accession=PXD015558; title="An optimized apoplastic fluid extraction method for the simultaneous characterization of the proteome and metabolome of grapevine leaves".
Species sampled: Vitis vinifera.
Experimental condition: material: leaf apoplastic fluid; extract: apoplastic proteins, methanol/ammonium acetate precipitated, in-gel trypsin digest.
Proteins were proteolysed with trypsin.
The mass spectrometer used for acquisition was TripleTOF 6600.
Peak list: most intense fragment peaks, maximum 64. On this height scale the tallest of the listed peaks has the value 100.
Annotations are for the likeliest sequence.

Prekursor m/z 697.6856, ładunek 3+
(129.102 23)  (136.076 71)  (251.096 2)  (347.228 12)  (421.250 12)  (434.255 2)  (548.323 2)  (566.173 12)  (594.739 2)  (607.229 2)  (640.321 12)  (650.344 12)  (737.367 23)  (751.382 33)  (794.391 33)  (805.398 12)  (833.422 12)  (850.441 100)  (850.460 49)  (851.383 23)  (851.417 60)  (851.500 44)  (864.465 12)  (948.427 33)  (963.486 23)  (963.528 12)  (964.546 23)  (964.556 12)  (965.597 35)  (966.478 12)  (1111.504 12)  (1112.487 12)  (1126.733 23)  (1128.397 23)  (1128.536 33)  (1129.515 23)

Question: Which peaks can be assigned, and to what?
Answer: {"347.228": "y3 +TVK", "434.255": "y4 +S", "650.344": "y6 +TD", "737.367": "y7 +S", "794.391": "y8 +G", "851.417": "y9 +G", "1128.536": "y11 +YN", "421.250": "b4", "751.382": "b7 +SDQ", "850.441": "b8 +V", "963.528": "b9 +L", "129.102": "y1-H2O", "948.427": "y10-NH3", "1111.504": "y11-NH3", "833.422": "b8-NH3", "640.321": "b12-H2O++", "136.076": "imm. Y"}

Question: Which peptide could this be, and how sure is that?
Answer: GLLHSDQVLYNGGSTDSTVK
Assignment confidence: 0.99
Other candidates: none in contention

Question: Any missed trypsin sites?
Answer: Missed sites: 0.

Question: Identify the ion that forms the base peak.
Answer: The ion b8 gives the peak at m/z 850.441; it corresponds to the first 8 residues (GLLHSDQV), charge 1+.

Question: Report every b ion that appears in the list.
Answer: b4, b7, b8 and b9.